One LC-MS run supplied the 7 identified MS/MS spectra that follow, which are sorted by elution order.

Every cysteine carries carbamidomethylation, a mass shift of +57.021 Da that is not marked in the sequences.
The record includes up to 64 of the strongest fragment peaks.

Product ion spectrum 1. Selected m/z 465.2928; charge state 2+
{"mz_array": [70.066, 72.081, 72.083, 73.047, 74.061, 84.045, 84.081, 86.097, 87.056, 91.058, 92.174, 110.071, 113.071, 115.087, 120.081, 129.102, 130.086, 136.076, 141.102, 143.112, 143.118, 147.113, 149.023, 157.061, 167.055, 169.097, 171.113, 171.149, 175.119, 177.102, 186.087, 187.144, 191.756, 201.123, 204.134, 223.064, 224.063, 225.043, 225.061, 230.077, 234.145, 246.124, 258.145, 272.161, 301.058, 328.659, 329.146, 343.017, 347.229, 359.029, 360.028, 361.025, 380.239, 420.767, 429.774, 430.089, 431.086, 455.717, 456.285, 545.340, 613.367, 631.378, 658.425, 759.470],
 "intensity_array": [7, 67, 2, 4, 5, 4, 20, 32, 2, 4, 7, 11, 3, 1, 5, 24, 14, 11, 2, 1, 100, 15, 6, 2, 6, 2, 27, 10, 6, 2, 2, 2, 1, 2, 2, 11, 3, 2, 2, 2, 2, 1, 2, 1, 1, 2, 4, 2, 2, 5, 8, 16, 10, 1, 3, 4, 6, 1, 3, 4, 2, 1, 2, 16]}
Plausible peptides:
* AVTIRIEK | 99%
PTMs: none | Elemental formula: C41H76N12O12 | Precursor mass error: +0.5 ppm | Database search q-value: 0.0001 | Order taken from the database: R5-E7
Peak labels:
- 143.12: a2
- 72.08: imm. V
- 86.10: imm. L/I
- 171.11: b2
- 129.10: y1-H2O
- 84.08: imm. K-NH3
- 759.47: y6
- 147.11: y1
- 130.09: y1-NH3
- 380.24: y6++
- 74.06: imm. T
- 84.05: imm. E-H2O
- 545.34: y4
- 429.77: y7++
- 456.29: precursor-H2O++
- 258.15: y2-H2O
- 658.43: y5
- 201.12: int(VT)
- 420.77: y7-H2O++
- 272.16: b3

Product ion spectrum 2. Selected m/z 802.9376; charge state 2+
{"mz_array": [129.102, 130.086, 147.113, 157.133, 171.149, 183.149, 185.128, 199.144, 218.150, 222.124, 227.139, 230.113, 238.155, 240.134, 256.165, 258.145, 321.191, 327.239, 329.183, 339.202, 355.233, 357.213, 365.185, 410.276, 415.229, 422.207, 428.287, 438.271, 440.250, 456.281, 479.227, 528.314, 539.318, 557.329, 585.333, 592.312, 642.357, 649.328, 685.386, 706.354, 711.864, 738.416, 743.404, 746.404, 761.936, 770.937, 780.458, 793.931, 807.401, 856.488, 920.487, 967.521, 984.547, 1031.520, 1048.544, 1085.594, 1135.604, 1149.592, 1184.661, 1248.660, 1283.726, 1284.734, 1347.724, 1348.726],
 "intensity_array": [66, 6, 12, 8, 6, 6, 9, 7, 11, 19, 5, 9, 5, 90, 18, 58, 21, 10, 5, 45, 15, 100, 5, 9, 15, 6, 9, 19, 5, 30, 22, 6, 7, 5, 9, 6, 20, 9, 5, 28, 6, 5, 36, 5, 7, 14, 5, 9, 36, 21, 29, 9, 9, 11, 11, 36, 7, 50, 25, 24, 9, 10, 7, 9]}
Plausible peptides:
* EKVVTQLTGGLGGM(ox)AK | 99%
PTMs: oxidation on M14 | Elemental formula: C68H121N19O23S | Precursor mass error: +0.2 ppm | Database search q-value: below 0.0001 | Order taken from the database: none
Peak labels:
- 357.21: b3
- 240.13: b2-H2O
- 129.10: y1-H2O
- 258.15: b2
- 1149.59: y12
- 339.20: b3-H2O
- 807.40: y9
- 1085.59: y12-CH4SO
- 743.40: y9-CH4SO
- 456.28: b4
- 920.49: y10
- 706.35: y8
- 1184.66: y13-CH4SO
- 1248.66: y13
- 479.23: y5
- 856.49: y10-CH4SO
- 642.36: y8-CH4SO
- 438.27: b4-H2O
- 415.23: y5-CH4SO
- 770.94: precursor-CH4SO++
- 147.11: y1
- 218.15: y2
- 1031.52: y11-NH3
- 1048.54: y11
- 327.24: int(KVV)
- 1284.73: y14-CH4SO iso1
- 585.33: y7-CH4SO
- 793.93: precursor-H2O++
- 1348.73: y14 iso1
- 984.55: y11-CH4SO
- 230.11: int(TQ)
- 1283.73: y14-CH4SO
- 649.33: y7
- 428.29: a4
- 199.14: int(VV)
- 1347.72: y14
- 539.32: b5-H2O
- 130.09: y1-NH3
- 171.15: int(VV-CO)
- 528.31: y6-CH4SO
- 422.21: y4
- 592.31: y6
- 780.46: b7-H2O
- 685.39: b6
- 329.18: int(VTQ)
- 557.33: b5
- 365.19: y3
- 738.42: y15++

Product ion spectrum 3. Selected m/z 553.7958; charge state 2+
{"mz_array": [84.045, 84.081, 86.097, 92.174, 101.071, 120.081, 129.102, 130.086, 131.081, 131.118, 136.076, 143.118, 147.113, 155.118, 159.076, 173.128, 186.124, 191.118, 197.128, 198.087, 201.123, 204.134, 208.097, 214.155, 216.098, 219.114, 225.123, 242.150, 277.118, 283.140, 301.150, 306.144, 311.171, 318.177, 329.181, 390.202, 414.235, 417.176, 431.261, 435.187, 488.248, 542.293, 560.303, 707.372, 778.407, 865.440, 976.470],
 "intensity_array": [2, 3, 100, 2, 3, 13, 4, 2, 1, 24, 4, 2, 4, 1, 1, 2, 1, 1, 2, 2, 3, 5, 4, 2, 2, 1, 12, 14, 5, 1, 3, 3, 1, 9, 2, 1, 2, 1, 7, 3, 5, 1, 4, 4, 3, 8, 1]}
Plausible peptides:
* IQSAFELNGK | 99%
PTMs: none | Elemental formula: C49H79N13O16 | Precursor mass error: +0.2 ppm | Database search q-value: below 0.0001 | Order taken from the database: I1-Q2
Peak labels:
- 86.10: imm. L/I
- 242.15: b2
- 120.08: imm. F
- 225.12: b2-NH3
- 318.18: y3
- 865.44: y8
- 431.26: y4
- 488.25: y9-H2O++
- 277.12: int(FE)
- 204.13: y2
- 147.11: y1
- 707.37: y6
- 129.10: y1-H2O
- 560.30: y5
- 84.08: imm. K-NH3
- 301.15: y3-NH3
- 101.07: imm. Q
- 778.41: y7
- 435.19: int(SAFE)
- 306.14: int(SAF)
- 329.18: b3
- 214.16: a2
- 216.10: int(QS)
- 130.09: y1-NH3
- 84.05: imm. E-H2O
- 414.24: y4-NH3
- 198.09: int(QS-H2O)
- 311.17: b3-H2O
- 219.11: int(AF)
- 159.08: int(SA)
- 976.47: y9-NH3
- 186.12: y2-H2O
- 542.29: y5-H2O
- 191.12: int(AF-CO)
- 390.20: int(FEL)
- 131.08: int(SA-CO)

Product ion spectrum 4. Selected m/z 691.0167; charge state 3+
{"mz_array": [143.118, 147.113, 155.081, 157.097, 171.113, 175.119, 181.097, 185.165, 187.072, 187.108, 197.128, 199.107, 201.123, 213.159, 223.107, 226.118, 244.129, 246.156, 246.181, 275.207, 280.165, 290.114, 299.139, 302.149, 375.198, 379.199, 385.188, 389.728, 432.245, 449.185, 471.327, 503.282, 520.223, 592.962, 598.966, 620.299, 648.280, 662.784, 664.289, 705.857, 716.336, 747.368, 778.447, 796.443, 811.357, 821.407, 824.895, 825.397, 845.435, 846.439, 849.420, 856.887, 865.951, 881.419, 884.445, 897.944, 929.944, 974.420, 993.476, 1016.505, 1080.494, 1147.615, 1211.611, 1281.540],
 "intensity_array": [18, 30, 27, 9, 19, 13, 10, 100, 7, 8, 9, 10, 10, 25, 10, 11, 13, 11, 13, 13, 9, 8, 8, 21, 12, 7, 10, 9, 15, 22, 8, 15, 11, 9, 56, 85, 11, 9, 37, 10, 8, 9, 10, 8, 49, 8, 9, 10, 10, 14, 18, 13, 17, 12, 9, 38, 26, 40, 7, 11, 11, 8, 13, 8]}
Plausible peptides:
* VIPGFM(ox)AQGGGFDKDM(ox)LKK | 90%
PTMs: oxidation on M6 and oxidation on M16 | Elemental formula: C92H147N23O27S2 | Precursor mass error: +0.2 ppm | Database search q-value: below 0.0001 | Order taken from the database: V1-I2, G4-M6, A7-Q8, G9-D13, K14-L17
Peak labels:
- 185.17: a2
- 620.30: y17+++
- 897.94: y17-CH4SO++
- 147.11: y1
- 929.94: y17++
- 213.16: b2
- 449.19: int(PGFM(ox))
- 302.15: int(PGF)
- 849.42: y16-CH4SO++
- 275.21: y2
- 1211.61: y11
- 881.42: y16++
- 648.28: int(PGFM(ox)AQ)
- 520.22: int(PGFM(ox)A)
- 705.86: y13++
- 778.45: y6
- 389.73: y6++
- 1147.62: y11-CH4SO
- 471.33: y4-CH4SO

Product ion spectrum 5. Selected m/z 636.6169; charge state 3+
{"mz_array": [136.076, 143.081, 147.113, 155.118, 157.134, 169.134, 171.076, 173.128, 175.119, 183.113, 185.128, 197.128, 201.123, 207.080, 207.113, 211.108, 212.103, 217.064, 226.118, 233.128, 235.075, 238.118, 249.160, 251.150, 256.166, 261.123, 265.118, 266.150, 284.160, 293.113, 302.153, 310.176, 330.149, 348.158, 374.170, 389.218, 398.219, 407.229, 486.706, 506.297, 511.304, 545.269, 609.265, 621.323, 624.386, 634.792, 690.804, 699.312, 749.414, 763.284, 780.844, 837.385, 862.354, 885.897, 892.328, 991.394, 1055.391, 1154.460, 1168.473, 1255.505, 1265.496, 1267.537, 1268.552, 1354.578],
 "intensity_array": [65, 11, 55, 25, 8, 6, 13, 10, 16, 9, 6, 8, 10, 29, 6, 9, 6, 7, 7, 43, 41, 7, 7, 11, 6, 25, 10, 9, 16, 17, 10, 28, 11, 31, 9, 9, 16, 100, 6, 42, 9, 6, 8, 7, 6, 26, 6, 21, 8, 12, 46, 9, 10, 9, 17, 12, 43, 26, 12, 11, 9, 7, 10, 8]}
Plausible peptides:
* M(ox)SIYEMMNRDDVPYK | 99%
PTMs: oxidation on M1 | Elemental formula: C81H126N20O27S3 | Precursor mass error: +1.3 ppm | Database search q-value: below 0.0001 | Order taken from the database: M1-S2, M6-D10
Peak labels:
- 407.23: y3
- 136.08: imm. Y
- 147.11: y1
- 780.84: y12++
- 233.13: int(PY-CO)
- 506.30: y4
- 235.08: b2
- 348.16: b3
- 207.08: a2
- 310.18: y2
- 634.79: y10++
- 261.12: int(PY)
- 699.31: y11++
- 293.11: int(YE)
- 284.16: b3-CH4SO
- 171.08: b2-CH4SO
- 330.15: b3-H2O
- 265.12: int(YE-CO)
- 173.13: int(SI-CO)
- 201.12: int(SI)
- 183.11: int(SI-H2O)
- 389.22: y3-H2O
- 837.39: y13++
- 197.13: int(VP)
- 621.32: y5
- 217.06: b2-H2O
- 169.13: int(VP-CO)
- 690.80: y11-NH3++

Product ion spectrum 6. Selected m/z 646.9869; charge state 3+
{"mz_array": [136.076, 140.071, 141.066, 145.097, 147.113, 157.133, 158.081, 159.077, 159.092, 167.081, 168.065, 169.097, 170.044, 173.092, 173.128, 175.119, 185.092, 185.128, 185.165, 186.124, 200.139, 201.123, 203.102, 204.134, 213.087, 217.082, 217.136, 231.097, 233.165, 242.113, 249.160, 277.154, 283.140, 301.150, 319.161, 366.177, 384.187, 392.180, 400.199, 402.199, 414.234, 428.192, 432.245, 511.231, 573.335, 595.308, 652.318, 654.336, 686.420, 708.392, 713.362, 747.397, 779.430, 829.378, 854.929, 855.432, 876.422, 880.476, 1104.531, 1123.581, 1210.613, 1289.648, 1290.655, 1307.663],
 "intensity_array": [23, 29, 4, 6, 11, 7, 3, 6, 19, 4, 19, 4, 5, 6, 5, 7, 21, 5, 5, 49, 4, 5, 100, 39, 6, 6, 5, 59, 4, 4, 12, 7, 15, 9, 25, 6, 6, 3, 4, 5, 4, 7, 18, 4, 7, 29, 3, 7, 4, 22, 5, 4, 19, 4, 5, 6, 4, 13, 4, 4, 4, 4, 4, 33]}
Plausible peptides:
* TETDGKPSGWTALYLDGK | 99%
PTMs: none | Elemental formula: C86H131N21O30 | Precursor mass error: +0.9 ppm | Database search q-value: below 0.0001 | Order taken from the database: T1-E2, T3-K6, G9-W10
Peak labels:
- 203.10: a2
- 231.10: b2
- 186.12: y2-H2O
- 204.13: y2
- 1307.66: y12
- 595.31: y5
- 319.16: y3
- 136.08: imm. Y
- 708.39: y6
- 185.09: int(PS)
- 159.09: imm. W
- 779.43: y7
- 432.25: y4
- 880.48: y8
- 249.16: int(LY-CO)
- 147.11: y1
- 301.15: y3-H2O
- 277.15: int(LY)
- 654.34: y12++
- 428.19: b9-H2O++
- 157.13: int(AL-CO)
- 855.43: y16++ iso1
- 213.09: b2-H2O
- 217.08: int(TD)
- 145.10: int(TA-CO)
- 173.09: int(TA)
- 402.20: int(TDGK)
- 854.93: y16++
- 185.13: int(AL)
- 167.08: int(PS-H2O)
- 1290.66: y12-H2O iso1
- 414.23: y4-H2O
- 242.11: int(PSG)
- 1289.65: y12-H2O
- 1123.58: y10
- 1210.61: y11
- 392.18: int(YLD)

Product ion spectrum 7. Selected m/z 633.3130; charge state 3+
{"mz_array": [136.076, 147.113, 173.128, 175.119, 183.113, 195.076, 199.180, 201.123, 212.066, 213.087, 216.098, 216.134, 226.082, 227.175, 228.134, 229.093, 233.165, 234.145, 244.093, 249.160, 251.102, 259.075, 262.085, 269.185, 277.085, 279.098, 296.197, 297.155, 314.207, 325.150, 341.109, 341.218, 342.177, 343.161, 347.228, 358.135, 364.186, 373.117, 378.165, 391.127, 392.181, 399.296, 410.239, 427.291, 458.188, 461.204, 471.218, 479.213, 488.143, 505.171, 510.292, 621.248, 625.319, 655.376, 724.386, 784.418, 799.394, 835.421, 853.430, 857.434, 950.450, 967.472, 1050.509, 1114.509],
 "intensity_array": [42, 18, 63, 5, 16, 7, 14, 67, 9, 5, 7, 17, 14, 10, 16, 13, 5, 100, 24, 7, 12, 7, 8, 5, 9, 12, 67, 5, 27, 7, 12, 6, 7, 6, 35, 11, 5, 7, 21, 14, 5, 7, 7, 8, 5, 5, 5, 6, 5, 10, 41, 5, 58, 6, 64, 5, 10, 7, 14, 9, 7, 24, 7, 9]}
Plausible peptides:
* ISILNNEM(ox)NEVDYISK | 99%
PTMs: oxidation on M8 | Elemental formula: C81H132N20O30S | Precursor mass error: +1.7 ppm | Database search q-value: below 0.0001 | Order taken from the database: I1-S2
Peak labels:
- 234.15: y2
- 296.20: b3-H2O
- 201.12: b2
- 724.39: y6
- 173.13: a2
- 625.32: y5
- 136.08: imm. Y
- 510.29: y4
- 347.23: y3
- 314.21: b3
- 967.47: y8
- 244.09: int(NE)
- 378.17: int(VDY)
- 147.11: y1
- 216.13: y2-H2O
- 228.13: int(LN)
- 183.11: b2-H2O
- 391.13: int(NEM(ox))
- 199.18: int(IL-CO)
- 853.43: y7
- 226.08: int(NE-H2O)
- 229.09: int(NN)
- 251.10: int(DY-CO)
- 279.10: int(DY)
- 358.14: int(NNE)
- 227.18: int(IL)
- 505.17: int(NNEM(ox))
- 1114.51: y9
- 277.09: int(EM(ox))
- 262.09: int(M(ox)N)
- 427.29: b4
- 373.12: int(NEM(ox)-H2O)
- 325.15: int(NEV-H2O)
- 259.08: int(EM(ox)-H2O)
- 216.10: int(NE-CO)
- 399.30: a4
- 950.45: y8-NH3
- 342.18: int(LNN)
- 1050.51: y9-CH4SO
- 835.42: y7-H2O
- 341.22: int(ILN)
- 343.16: int(NEV)
- 655.38: b6
- 479.21: int(DYIS)
- 364.19: int(YIS)
- 471.22: int(LNNE)
- 392.18: int(DYI)
- 784.42: b7
- 458.19: int(NEVD)

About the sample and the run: The specimen is from Aliivibrio salmonicida LFI1238. The sample: strain: LFI1238; medium: minimal medium with 1% beta-chitin as sole carbon source; time: mid-exponential phase. Digestion protease: trypsin. These are HCD spectra acquired on Q Exactive.